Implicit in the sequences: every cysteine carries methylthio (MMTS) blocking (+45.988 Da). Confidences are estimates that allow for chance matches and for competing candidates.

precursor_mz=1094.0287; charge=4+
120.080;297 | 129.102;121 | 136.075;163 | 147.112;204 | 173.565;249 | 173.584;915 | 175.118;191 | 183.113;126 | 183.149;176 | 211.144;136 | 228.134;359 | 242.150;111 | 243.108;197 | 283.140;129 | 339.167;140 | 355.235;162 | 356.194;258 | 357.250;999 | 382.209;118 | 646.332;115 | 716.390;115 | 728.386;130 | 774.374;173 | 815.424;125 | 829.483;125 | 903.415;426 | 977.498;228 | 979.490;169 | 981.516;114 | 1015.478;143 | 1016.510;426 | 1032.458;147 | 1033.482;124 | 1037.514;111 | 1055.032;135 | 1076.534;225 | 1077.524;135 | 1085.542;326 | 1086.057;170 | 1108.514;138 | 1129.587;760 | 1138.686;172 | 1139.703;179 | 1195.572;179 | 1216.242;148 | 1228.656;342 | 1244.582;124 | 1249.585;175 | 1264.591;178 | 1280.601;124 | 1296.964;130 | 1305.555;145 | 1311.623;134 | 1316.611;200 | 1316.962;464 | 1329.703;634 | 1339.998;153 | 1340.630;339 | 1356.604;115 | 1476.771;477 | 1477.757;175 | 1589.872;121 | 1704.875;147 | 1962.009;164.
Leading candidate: LNQATVTSNRPGLFYGQCSEICGSNHSFMPIVLEMVPLK
Confidence: strong, 90%
Mods: only the fixed ones
Elemental formula: C190H302N50O56S6
Theoretical neutral mass: 4372.0645 Da
Bond coverage: 10 of 38
Residues the ladder does not order: L1-N2, A4-V6, N9-M29, P30-V32, E34-V36, P37-L38
Interpreted peaks: 120.080 F immonium, 129.102 y_1-H2O, 136.075 Y immonium, 147.112 y_1, 228.134 b_2, 339.167 b_3-NH3, 356.194 b_3, 357.250 y_3, 716.390 y_6, 728.386 b_7, 815.424 b_8, 829.483 y_7, 1015.478 y_18-H2O++, 1033.482 b_19-H2O++, 1138.686 y_10, 1249.585 y_33+++

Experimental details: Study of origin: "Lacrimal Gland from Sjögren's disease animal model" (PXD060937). The sample comes from Mus musculus. Experimental condition: material: lacrimal gland; strain: NOR/LtJ (NOD-derived); health: Sjögren's disease model (dry eye); time: 38 weeks of age; extract: urea lysate, S-Trap tryptic digest. Proteins were digested with trypsin. Acquisition details: instrument Orbitrap Fusion ETD, fragmentation HCD.